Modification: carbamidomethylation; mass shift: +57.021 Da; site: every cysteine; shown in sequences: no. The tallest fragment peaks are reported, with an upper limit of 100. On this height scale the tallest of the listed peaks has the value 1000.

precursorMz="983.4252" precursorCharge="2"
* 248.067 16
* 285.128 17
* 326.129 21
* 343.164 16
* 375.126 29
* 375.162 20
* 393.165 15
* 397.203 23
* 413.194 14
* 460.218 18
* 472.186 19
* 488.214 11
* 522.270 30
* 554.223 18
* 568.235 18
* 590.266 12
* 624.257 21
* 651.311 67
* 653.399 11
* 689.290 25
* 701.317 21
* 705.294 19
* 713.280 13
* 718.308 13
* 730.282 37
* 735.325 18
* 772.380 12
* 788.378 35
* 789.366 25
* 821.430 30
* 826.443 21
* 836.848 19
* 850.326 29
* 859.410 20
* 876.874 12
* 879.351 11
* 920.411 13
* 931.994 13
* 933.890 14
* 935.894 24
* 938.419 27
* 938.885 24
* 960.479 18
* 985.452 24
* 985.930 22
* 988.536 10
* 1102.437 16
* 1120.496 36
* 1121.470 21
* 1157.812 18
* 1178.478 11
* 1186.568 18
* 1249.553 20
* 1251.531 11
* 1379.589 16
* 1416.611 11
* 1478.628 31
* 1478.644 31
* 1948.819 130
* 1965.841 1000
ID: VDCLTEQCTAHEEFAR (fairly confident, 90%)
Modifications: only the fixed ones; Formula: C80H124N24O30S2; Precursor mass error: +0.1 ppm; Cleavages seen: 10 of 15; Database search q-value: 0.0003; Protein match: Coiled-coil domain-containing protein 141 (Ccdc141, E9Q8Q6); Taxon: Mus musculus; Order taken from the database: D2-C3, C8-T9, E13-R16
Fragment annotation:
| m/z | ion |
|---|---|
| 522.270 | y4 |
| 651.311 | y5 |
| 788.378 | y6 |
| 859.410 | y7 |
| 1120.496 | y9 |
| 689.290 | y11++ |
| 1478.628 | y12 |
| 933.890 | y15++ |
| 375.126 | b3 |
| 488.214 | b4 |
| 718.308 | b6 |
| 1178.478 | b10 |
| 460.218 | a4 |
| 1965.841 | precursor |

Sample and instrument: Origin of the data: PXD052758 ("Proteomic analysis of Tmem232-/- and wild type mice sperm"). The sample comes from Mus musculus. Conditions of this sample: material: sperm from caudal epididymis; time: 8 weeks old; multiplexed genotypes: Tmem232 knockout and wild type. Digestion of the proteins employed trypsin. Instrument | timsTOF Pro. Processing: isotope clusters collapsed and converted to charge 1; other peaks left as measured.